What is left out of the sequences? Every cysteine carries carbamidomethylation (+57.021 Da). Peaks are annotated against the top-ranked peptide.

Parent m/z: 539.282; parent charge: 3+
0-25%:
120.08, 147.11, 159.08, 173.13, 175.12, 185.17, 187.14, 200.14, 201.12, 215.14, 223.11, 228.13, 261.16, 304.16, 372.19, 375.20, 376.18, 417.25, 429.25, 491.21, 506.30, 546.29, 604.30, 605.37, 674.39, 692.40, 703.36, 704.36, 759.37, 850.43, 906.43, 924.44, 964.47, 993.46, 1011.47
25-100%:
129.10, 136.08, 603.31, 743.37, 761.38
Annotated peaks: imm Y at 136.08 | int GT at 159.08 | y1 at 175.12 | int TL-CO at 187.14 | int TL at 215.14 | y2 at 304.16 | y7-H2O^2+ at 372.19 | b3-H2O at 375.20 | y3 at 417.25 | b4 at 506.30 | y4 at 546.29 | y5 at 603.31 | b5 at 605.37 | b6-H2O at 674.39 | b6 at 692.40 | y6 at 704.36 | y7-H2O at 743.37 | y7 at 761.38 | y8-H2O at 906.43 | y8 at 924.44 | y9-H2O at 993.46 | y9 at 1011.47
Peptide matches:
#1 KYTLVSYGTGELER (prob. 99%)
Mods: none | Theoretical neutral mass: 1614.8253 Da | Share of listed intensity explained: 69% | Bonds covered: 10 of 13 | Organism: Homo sapiens | Precursor neutral mass: 1614.824 Da | Order not shown by the fragments: K1-L4

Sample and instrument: Sample organism: Homo sapiens. Recorded for this sample: material: stress granule immunoprecipitate; genotype: FUS wild type; treatment: anti-GFP pull-down (GFP-G3BP1); stress: sodium arsenite 0.5 mM. Protease: trypsin. Measured on Orbitrap Exploris 480 (HCD).